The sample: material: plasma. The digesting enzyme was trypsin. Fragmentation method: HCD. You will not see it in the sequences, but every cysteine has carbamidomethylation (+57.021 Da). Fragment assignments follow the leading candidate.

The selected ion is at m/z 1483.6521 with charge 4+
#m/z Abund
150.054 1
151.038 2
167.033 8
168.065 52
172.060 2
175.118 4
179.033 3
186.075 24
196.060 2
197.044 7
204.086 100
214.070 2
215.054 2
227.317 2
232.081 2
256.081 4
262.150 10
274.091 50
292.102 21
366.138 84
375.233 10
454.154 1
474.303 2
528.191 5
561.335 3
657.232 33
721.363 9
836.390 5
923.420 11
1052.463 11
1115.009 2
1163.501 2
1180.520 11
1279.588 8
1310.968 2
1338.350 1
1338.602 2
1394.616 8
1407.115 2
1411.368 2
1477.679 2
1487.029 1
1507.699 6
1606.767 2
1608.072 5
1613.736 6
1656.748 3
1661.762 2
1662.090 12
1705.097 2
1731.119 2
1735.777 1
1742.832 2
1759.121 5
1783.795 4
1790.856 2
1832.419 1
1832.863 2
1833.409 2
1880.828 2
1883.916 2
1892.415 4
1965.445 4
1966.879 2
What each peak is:
y1 +R	175.118
y2 +S	262.150
y3 +L	375.233
y4 +V	474.303
y5 +S	561.335
y6 +C	721.363
y7 +D	836.390
y8 +S	923.420
y9 +E	1052.463
y10 +Q	1180.520
y11 +V	1279.588
y12 +D	1394.616
y13 +L	1507.699
y14 +V	1606.767
y10-17	1163.501
ox HexNAc-2H2O	168.065
ox HexNAc-H2O	186.075
ox HexNAc	204.086
ox NeuAc-H2O	274.091
ox NeuAc	292.102
ox HexHexNAc	366.138
ox Hex2HexNAc	528.191
ox HexHexNAcNeuAc	657.232
Y1^2	1892.415
Y1+Fuc^2	1965.445
Peptide call: IADAHLDRVEN(+2350.83)TTVYYLVLDVQESDCSVLSR - probable
Modified residues: an N-glycan of composition HexNAc4Hex5Fuc1NeuAc2 on N11 | Elemental formula: C244H392N48O119S | Monoisotopic mass: 5930.5819 Da | Precursor mass error: -0.4 ppm | Matched intensity: 81% | Stretches of unproven order: I1-L17